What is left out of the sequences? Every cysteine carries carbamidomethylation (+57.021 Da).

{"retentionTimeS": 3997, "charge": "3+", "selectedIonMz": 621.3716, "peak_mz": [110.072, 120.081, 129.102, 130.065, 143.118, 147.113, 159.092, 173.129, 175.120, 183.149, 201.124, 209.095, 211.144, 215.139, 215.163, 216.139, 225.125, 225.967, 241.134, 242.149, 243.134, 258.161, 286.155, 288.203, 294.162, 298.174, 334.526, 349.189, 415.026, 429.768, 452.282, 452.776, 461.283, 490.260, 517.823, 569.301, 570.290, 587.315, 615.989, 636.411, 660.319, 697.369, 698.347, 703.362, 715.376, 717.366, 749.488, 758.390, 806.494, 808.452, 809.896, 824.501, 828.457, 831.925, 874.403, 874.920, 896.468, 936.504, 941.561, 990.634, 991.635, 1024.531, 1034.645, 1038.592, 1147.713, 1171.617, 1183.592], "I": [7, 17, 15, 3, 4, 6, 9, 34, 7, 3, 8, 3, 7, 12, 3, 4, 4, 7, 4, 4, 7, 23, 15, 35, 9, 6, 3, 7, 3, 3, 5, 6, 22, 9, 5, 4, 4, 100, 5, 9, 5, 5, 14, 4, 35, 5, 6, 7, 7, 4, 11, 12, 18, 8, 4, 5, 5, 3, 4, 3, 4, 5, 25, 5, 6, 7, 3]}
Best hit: WVLKPLSPLLQPSDLR, almost certain
Modifications: none
Calculated mass: 1861.0826 Da
Explained intensity: 68%
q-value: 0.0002
Measured neutral mass: 1861.093 Da
Residues the ladder does not order: W1-V2, L3-S7, S13-D14
Annotated peaks: imm. W = 159.09, internal-LS-CO = 173.13, y1 = 175.12, internal-PL-CO = 183.15, internal-LS = 201.12, internal-PL = 211.14, internal-LQ = 242.15, a2 = 258.16, b2 = 286.16, y2 = 288.20, y5^2 = 294.16, internal-PLS = 298.17, y6-H2O^2 = 349.19, b8-H2O^2 = 452.28, b8-NH3^2 = 452.78, b8^2 = 461.28, y4 = 490.26, b9^2 = 517.82, y5-H2O = 569.30, y5-NH3 = 570.29, y5 = 587.32, y6-H2O = 697.37, y6-NH3 = 698.35, y6 = 715.38, b7-H2O = 806.49, b7 = 824.50, y7 = 828.46, b9 = 1034.65, y9 = 1038.59, b10 = 1147.71

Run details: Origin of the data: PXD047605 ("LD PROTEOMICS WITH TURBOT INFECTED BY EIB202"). Organism(s): Scophthalmus maximus. Recorded for this sample: material: liver lipid droplets; time: 48 hours post-injection; treatment: PBS injection (control). enzyme=trypsin. Fragmentation was carried out by HCD, with Q Exactive HF as the instrument.